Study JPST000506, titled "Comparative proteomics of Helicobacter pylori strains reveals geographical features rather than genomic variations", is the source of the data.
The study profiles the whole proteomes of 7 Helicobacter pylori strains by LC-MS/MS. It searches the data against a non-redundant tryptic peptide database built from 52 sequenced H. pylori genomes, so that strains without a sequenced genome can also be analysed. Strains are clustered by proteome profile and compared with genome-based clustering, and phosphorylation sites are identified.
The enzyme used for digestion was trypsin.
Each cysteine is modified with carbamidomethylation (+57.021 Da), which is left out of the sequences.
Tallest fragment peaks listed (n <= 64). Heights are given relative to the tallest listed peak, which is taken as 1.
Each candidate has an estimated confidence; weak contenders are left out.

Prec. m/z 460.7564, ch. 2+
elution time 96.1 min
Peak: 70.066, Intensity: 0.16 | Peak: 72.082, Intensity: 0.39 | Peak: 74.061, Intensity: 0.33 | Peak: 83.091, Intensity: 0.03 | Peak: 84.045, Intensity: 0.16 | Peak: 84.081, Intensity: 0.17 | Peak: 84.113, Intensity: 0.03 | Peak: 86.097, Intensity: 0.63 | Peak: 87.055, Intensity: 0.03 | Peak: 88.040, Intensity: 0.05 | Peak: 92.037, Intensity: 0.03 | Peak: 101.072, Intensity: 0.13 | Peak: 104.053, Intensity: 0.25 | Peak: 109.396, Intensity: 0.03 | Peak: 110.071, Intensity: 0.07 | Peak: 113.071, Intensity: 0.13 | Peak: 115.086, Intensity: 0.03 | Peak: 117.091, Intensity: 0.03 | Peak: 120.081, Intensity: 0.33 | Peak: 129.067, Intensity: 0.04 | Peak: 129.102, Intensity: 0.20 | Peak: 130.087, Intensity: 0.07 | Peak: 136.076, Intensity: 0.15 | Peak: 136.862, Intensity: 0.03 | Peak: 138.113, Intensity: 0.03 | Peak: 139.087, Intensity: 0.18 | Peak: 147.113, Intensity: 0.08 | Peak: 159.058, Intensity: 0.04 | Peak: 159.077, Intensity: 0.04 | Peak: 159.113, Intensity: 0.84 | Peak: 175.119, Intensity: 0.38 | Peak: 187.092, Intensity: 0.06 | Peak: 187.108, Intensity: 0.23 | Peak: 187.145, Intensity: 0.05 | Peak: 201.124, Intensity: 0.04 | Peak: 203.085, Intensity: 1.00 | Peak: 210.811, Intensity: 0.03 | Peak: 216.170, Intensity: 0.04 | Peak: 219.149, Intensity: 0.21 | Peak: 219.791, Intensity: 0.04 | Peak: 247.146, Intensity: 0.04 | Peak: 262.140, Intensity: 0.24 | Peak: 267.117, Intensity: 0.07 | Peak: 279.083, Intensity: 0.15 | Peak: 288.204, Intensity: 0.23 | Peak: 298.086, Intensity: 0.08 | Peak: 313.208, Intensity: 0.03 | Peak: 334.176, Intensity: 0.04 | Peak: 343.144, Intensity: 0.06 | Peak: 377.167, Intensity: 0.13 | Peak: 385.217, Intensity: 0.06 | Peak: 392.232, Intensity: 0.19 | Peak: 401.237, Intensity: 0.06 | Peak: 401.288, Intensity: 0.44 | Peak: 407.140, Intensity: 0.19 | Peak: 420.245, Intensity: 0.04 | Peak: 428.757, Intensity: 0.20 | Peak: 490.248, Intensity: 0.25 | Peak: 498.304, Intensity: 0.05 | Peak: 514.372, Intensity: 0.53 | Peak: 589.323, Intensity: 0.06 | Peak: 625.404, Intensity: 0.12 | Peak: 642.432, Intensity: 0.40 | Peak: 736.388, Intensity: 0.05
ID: M[Oxidation]MQILIR
How sure: favoured
Other candidates: MM[Oxidation]QILIR (outside chance)
These differ only in where the modification sits.
Organism: Helicobacter pylori; Observed mass: 919.498 Da
Fragment annotation, assuming the first:
Peak: 70.066, Intensity: 0.16 ? | Peak: 72.082, Intensity: 0.39 ? | Peak: 74.061, Intensity: 0.33 ? | Peak: 83.091, Intensity: 0.03 ? | Peak: 84.045, Intensity: 0.16 imm. Q-NH3 | Peak: 84.081, Intensity: 0.17 ? | Peak: 84.113, Intensity: 0.03 ? | Peak: 86.097, Intensity: 0.63 imm. L/I | Peak: 87.055, Intensity: 0.03 ? | Peak: 88.040, Intensity: 0.05 ? | Peak: 92.037, Intensity: 0.03 ? | Peak: 101.072, Intensity: 0.13 imm. Q | Peak: 104.053, Intensity: 0.25 imm. M | Peak: 109.396, Intensity: 0.03 ? | Peak: 110.071, Intensity: 0.07 ? | Peak: 113.071, Intensity: 0.13 ? | Peak: 115.086, Intensity: 0.03 ? | Peak: 117.091, Intensity: 0.03 ? | Peak: 120.081, Intensity: 0.33 ? | Peak: 129.067, Intensity: 0.04 ? | Peak: 129.102, Intensity: 0.20 ? | Peak: 130.087, Intensity: 0.07 ? | Peak: 136.076, Intensity: 0.15 ? | Peak: 136.862, Intensity: 0.03 ? | Peak: 138.113, Intensity: 0.03 ? | Peak: 139.087, Intensity: 0.18 ? | Peak: 147.113, Intensity: 0.08 ? | Peak: 159.058, Intensity: 0.04 ? | Peak: 159.077, Intensity: 0.04 ? | Peak: 159.113, Intensity: 0.84 ? | Peak: 175.119, Intensity: 0.38 y1 | Peak: 187.092, Intensity: 0.06 ? | Peak: 187.108, Intensity: 0.23 ? | Peak: 187.145, Intensity: 0.05 ? | Peak: 201.124, Intensity: 0.04 ? | Peak: 203.085, Intensity: 1.00 ? | Peak: 210.811, Intensity: 0.03 ? | Peak: 216.170, Intensity: 0.04 ? | Peak: 219.149, Intensity: 0.21 ? | Peak: 219.791, Intensity: 0.04 ? | Peak: 247.146, Intensity: 0.04 ? | Peak: 262.140, Intensity: 0.24 ? | Peak: 267.117, Intensity: 0.07 ? | Peak: 279.083, Intensity: 0.15 b2 | Peak: 288.204, Intensity: 0.23 y2 | Peak: 298.086, Intensity: 0.08 ? | Peak: 313.208, Intensity: 0.03 y5-NH3++ | Peak: 334.176, Intensity: 0.04 ? | Peak: 343.144, Intensity: 0.06 b3-CH4SO | Peak: 377.167, Intensity: 0.13 ? | Peak: 385.217, Intensity: 0.06 ? | Peak: 392.232, Intensity: 0.19 ? | Peak: 401.237, Intensity: 0.06 ? | Peak: 401.288, Intensity: 0.44 y3 | Peak: 407.140, Intensity: 0.19 b3 | Peak: 420.245, Intensity: 0.04 ? | Peak: 428.757, Intensity: 0.20 parent-CH4SO++ | Peak: 490.248, Intensity: 0.25 ? | Peak: 498.304, Intensity: 0.05 ? | Peak: 514.372, Intensity: 0.53 y4 | Peak: 589.323, Intensity: 0.06 ? | Peak: 625.404, Intensity: 0.12 y5-NH3 | Peak: 642.432, Intensity: 0.40 y5 | Peak: 736.388, Intensity: 0.05 ?